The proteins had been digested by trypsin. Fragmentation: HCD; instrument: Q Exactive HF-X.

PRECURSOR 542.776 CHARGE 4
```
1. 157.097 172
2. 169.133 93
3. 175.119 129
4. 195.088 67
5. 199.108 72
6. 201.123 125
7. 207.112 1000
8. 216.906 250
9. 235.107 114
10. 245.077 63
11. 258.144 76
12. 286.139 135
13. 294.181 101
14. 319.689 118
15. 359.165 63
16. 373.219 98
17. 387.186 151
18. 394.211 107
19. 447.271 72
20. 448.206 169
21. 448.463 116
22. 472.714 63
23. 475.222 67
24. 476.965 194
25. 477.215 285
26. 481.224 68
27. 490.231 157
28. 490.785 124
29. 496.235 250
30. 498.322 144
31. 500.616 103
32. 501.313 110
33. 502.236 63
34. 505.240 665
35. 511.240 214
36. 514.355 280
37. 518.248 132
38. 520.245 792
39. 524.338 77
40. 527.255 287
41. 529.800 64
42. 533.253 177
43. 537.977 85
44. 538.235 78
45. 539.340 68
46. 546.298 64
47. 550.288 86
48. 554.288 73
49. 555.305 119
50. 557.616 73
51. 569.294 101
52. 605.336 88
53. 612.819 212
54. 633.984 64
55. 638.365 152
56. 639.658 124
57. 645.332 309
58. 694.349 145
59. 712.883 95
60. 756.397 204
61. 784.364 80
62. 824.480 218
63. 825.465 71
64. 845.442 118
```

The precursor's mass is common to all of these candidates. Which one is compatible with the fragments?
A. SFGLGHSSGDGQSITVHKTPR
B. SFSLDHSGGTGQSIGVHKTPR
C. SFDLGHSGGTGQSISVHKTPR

Answer C: SFDLGHSGGTGQSISVHKTPR. Ion types: b and y; matched: 9 for A, 8 for B and 13 for C.

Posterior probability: 99%
Peak annotations:
175.12  y1
373.22  y3
501.31  y4
319.69  y5++
824.48  y7
605.34  y11++
712.88  y14++
756.40  y15++
550.29  y16+++
569.29  y17+++
645.33  y19+++
694.35  y20+++
235.11  b2
207.11  a2
286.14  internal DLG